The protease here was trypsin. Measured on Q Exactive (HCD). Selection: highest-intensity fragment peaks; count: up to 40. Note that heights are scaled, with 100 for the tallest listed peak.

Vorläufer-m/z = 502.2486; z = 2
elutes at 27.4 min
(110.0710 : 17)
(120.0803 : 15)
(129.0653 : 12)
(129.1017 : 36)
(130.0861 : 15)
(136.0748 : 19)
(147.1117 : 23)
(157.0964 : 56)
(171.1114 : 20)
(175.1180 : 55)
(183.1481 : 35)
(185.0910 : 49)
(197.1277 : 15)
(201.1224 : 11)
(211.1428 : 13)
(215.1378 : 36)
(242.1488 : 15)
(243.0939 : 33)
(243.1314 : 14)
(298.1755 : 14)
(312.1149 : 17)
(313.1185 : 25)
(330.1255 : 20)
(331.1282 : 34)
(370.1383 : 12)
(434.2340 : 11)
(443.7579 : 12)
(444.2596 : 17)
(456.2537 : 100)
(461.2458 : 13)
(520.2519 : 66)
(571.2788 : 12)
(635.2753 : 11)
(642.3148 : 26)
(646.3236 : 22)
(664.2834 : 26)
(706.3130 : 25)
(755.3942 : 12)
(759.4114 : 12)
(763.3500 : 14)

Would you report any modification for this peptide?
Yes. Modification(s): oxidation on M8.

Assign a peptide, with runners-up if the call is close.
SPIADPTM[Oxidation]R - near certain, 99%

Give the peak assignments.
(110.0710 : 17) ?
(120.0803 : 15) ?
(129.0653 : 12) ?
(129.1017 : 36) ?
(130.0861 : 15) ?
(136.0748 : 19) ?
(147.1117 : 23) ?
(157.0964 : 56) a2
(171.1114 : 20) ?
(175.1180 : 55) y1
(183.1481 : 35) ?
(185.0910 : 49) b2
(197.1277 : 15) ?
(201.1224 : 11) ?
(211.1428 : 13) ?
(215.1378 : 36) ?
(242.1488 : 15) ?
(243.0939 : 33) ?
(243.1314 : 14) ?
(298.1755 : 14) b3
(312.1149 : 17) ?
(313.1185 : 25) ?
(330.1255 : 20) ?
(331.1282 : 34) ?
(370.1383 : 12) ?
(434.2340 : 11) ?
(443.7579 : 12) ?
(444.2596 : 17) ?
(456.2537 : 100) y4-CH4SO
(461.2458 : 13) ?
(520.2519 : 66) y4
(571.2788 : 12) y5-CH4SO
(635.2753 : 11) y5
(642.3148 : 26) y6-CH4SO
(646.3236 : 22) ?
(664.2834 : 26) ?
(706.3130 : 25) y6
(755.3942 : 12) ?
(759.4114 : 12) ?
(763.3500 : 14) ?

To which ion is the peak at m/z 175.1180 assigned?
The peak at m/z 175.1180 is assigned to y1, which represents the last residue (R), charge 1+.

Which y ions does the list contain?
y1, y4, y5 and y6.